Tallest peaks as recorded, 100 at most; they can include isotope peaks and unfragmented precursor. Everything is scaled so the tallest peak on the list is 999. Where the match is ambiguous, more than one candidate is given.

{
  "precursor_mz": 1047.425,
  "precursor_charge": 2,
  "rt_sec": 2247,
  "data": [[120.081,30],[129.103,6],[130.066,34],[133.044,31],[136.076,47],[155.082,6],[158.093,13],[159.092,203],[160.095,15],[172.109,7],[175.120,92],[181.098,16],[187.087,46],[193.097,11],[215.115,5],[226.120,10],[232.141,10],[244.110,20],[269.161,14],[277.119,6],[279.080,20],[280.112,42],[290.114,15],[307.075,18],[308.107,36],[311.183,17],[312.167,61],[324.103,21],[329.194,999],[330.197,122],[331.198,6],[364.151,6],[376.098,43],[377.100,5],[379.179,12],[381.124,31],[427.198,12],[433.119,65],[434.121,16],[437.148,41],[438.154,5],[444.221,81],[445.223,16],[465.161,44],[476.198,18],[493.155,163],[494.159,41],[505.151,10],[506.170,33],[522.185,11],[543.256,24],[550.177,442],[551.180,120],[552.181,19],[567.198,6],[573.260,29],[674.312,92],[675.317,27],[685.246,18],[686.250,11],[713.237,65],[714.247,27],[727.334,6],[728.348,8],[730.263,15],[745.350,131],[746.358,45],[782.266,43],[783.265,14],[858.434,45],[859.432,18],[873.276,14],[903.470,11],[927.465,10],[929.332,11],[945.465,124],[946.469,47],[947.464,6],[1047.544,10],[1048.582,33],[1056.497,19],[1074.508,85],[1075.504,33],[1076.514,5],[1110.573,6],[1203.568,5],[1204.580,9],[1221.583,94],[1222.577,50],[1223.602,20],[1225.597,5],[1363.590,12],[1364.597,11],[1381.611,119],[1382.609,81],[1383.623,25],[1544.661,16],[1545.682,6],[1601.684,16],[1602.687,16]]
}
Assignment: C(pyrocam)YWGYC(cam)FESLATEDPGR
Est. probability: 75%
Close rivals: something unlisted (prob. 25%)
Peak assignments:
120.081,imm F
133.044,imm C(cam)
136.076,imm Y
155.082,internal PG
158.093,y1-NH3
159.092,imm W
160.095,imm W iso1
175.120,y1
215.115,y2-NH3
232.141,y2
244.110,internal WG
277.119,internal FE
279.080,a2
280.112,internal C(cam)F-CO
307.075,b2
308.107,internal C(cam)F
311.183,y3-H2O
312.167,y3-NH3
324.103,internal YC(cam)
329.194,y3
330.197,y3 iso1
331.198,y3 iso2
364.151,internal FES
381.124,internal GYC(cam)
427.198,y4-NH3
437.148,internal C(cam)FE
438.154,internal C(cam)FE iso1
444.221,y4
445.223,y4 iso1
465.161,a3
493.155,b3
494.159,b3 iso1
522.185,a4
550.177,b4
551.180,b4 iso1
552.181,b4 iso2
573.260,y5
674.312,y6
675.317,y6 iso1
685.246,a5
686.250,a5 iso1
713.237,b5
727.334,y7-H2O
745.350,y7
746.358,y7 iso1
858.434,y8
859.432,y8 iso1
873.276,b6
945.465,y9
946.469,y9 iso1
947.464,y9 iso2
1056.497,y10-H2O
1074.508,y10
1075.504,y10 iso1
1076.514,y10 iso2
1203.568,y11-H2O
1221.583,y11
1222.577,y11 iso1
1363.590,y12-H2O
1364.597,y12-H2O iso1
1381.611,y12
1382.609,y12 iso1
1383.623,y12 iso2
1544.661,y13
1601.684,y14
1602.687,y14 iso1

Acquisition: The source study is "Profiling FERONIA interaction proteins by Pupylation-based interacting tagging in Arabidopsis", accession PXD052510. Species of origin: Arabidopsis thaliana. Sample details: strain: Col-0; extract: anti-FLAG immunoprecipitation of pupylated proteins. Proteins were proteolysed with trypsin. MS instrument: Orbitrap Fusion Lumos | fragmentation: HCD.